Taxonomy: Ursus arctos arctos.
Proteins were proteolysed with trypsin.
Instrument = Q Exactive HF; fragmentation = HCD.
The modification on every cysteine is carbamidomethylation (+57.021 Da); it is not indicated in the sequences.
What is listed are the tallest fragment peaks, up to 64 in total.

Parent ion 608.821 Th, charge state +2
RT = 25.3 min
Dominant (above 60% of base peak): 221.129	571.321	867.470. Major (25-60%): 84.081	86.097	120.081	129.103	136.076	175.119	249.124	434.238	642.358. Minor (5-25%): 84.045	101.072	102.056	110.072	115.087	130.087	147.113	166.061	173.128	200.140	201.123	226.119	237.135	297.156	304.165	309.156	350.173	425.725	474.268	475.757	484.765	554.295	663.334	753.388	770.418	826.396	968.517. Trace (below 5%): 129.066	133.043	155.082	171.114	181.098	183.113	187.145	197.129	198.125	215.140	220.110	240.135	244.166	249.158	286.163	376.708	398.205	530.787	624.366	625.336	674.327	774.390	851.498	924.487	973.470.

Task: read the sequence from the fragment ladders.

Precursor: m/z 608.821; charge: 2+; neutral mass: 1215.627 Da.

With water plus a proton (19.018) as the starting point, the y ladder from the C-terminus reads:
y1 175.119: +156.101 = R
y2 304.165: +129.046 = E
y4 474.268: +170.103 = maybe A + V, or G + L/I; order not shown
y5 571.321: +97.053 = P
y6 642.358: +71.037 = A
y7 770.418: +128.060 = Q
y8 867.470: +97.052 = P
y9 968.517: +101.047 = T
MH+ minus the last y ion: 248.12 = maybe F + T; order not shown

For the b series, read from the N-terminus and start from a proton (1.007):
b2 249.124: +248.117 = maybe F + T; order not shown
b3 350.173: +101.049 = T

Putting the steps together: (248.117 Da)TPQAP(170.103 Da)ER. This is not a full sequence.

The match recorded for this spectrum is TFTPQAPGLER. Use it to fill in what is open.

The gap of 248.117 is TF, calculated 248.116.
The gap of 170.103 is GL, calculated 170.106.
The peptide's calculated mass is 1215.625 Da.

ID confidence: firm
Fragment matches: 84.045 imm E-H2O, 86.097 imm L/I, 101.072 imm Q, 102.056 imm E, 120.081 imm F, 155.082 internal-PG, 171.114 internal-GL, 175.119 y1, 198.125 internal-PQ-CO, 221.129 a2, 226.119 internal-PQ, 249.124 b2, 286.163 y5^2+, 297.156 internal-PQA, 304.165 y2, 350.173 b3, 376.708 y7-H2O^2+, 398.205 internal-TPQA, 425.725 y8-NH3^2+, 434.238 y8^2+, 474.268 y4, 475.757 y9-H2O^2+, 484.765 y9^2+, 554.295 y5-NH3, 571.321 y5, 625.336 y6-NH3, 642.358 y6, 753.388 y7-NH3, 770.418 y7, 867.470 y8, 968.517 y9